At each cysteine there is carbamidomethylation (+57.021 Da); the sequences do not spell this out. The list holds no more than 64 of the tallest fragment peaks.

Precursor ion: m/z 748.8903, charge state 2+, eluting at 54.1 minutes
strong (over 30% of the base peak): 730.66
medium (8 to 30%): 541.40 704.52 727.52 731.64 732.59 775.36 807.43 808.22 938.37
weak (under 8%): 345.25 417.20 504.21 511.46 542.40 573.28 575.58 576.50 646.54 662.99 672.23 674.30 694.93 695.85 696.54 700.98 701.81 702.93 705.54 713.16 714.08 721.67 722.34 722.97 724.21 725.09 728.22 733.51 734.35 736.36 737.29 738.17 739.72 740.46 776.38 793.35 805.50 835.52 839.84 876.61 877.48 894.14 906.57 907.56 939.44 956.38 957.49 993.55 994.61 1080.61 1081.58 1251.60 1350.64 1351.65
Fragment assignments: 345.25 -> y_3, 541.40 -> y_5, 704.52 -> y_6, 805.50 -> y_7, 906.57 -> y_8, 993.55 -> y_9, 1080.61 -> y_10, 662.99 -> y_12^2+, 417.20 -> b_3, 504.21 -> b_4, 793.35 -> b_7, 956.38 -> b_8, 1251.60 -> b_11, 1350.64 -> b_12, 573.28 -> b_5-H2O, 674.30 -> b_6-H2O, 775.36 -> b_7-H2O, 938.37 -> b_8-H2O, 542.40 -> y_5 isotope, 705.54 -> y_6 isotope, 776.38 -> b_7-H2O isotope, 907.56 -> y_8 isotope, 939.44 -> b_8-H2O isotope, 957.49 -> b_8 isotope, 994.61 -> y_9 isotope, 1081.58 -> y_10 isotope, 1351.65 -> b_12 isotope
Peptide matches:
1. (+43.01)-EMLSSTTYPVVVK, good, 85%
Mods: carbamylation on the N-terminus | Chemical formula: C66H109N15O22S | Theoretical neutral mass: 1495.7592 Da | Precursor error: +4.6 ppm | Cleavages seen: 10 of 12 | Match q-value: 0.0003 | From protein: Synapsin-1 (Syn1, O88935) | Organism: Mus musculus | Order taken from the database: M2-L3, P9-V10

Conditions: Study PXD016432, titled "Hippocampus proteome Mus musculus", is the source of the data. Sample source (organism): Mus musculus. Digested with trypsin. Instrument = Orbitrap Fusion ETD; fragmentation = CID. Fragment masses are of low resolution, good to about 0.5 m/z.